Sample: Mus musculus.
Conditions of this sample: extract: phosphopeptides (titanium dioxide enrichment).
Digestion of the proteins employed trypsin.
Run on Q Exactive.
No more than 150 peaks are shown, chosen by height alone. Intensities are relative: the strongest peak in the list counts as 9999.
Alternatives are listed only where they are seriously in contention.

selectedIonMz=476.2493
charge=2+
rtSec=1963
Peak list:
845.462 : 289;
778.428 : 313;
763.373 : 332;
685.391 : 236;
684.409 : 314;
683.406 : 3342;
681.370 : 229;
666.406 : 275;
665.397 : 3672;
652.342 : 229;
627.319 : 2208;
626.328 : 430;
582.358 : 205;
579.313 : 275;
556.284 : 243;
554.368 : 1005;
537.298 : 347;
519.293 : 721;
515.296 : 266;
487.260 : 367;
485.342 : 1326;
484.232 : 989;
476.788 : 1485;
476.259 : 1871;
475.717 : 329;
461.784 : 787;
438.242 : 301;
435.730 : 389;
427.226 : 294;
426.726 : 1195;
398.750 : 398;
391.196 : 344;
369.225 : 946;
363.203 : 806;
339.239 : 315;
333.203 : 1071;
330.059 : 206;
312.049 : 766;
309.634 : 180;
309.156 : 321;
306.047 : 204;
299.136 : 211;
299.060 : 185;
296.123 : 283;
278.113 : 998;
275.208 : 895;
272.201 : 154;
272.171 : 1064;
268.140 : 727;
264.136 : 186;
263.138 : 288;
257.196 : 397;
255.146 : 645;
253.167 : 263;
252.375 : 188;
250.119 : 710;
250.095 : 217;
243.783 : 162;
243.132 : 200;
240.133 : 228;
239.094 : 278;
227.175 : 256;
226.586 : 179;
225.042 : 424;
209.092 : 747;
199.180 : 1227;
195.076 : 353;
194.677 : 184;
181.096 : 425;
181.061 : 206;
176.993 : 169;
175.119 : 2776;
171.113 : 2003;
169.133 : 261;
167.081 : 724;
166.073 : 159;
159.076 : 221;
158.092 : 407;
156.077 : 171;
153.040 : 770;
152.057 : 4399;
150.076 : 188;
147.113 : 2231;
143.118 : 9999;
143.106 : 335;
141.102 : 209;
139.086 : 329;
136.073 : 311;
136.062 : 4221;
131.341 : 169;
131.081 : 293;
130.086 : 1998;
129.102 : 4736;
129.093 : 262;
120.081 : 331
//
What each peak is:
129.10 → y1-H2O+
130.09 → y1-NH3+
143.12 → a2+
147.11 → y1+
171.11 → b2+
257.20 → y2-H2O+
275.21 → y2+
339.24 → int. PLK
391.20 → y6++
398.75 → y7-H3PO4++
485.34 → y4+
554.37 → y5-H3PO4+
579.31 → b6-H3PO4+
652.34 → y5+
683.41 → y6-H3PO4+
684.41 → y6-H3PO4+ iso1
763.37 → y6-H2O+
Plausible peptides:
* GLES(+79.97)PLKK - confident
Mods: phosphorylation on S4 | Formula: C39H71N10O15P | Calculated monoisotopic mass: 950.4838 Da | Precursor mass error: +0.3 ppm | Backbone bonds with an ion: 5 of 7 | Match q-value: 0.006 | From protein: Phosphatidylinositide phosphatase SAC2 (Inpp5f, Q8CDA1) | Residues: 933-940 | Organism: Mus musculus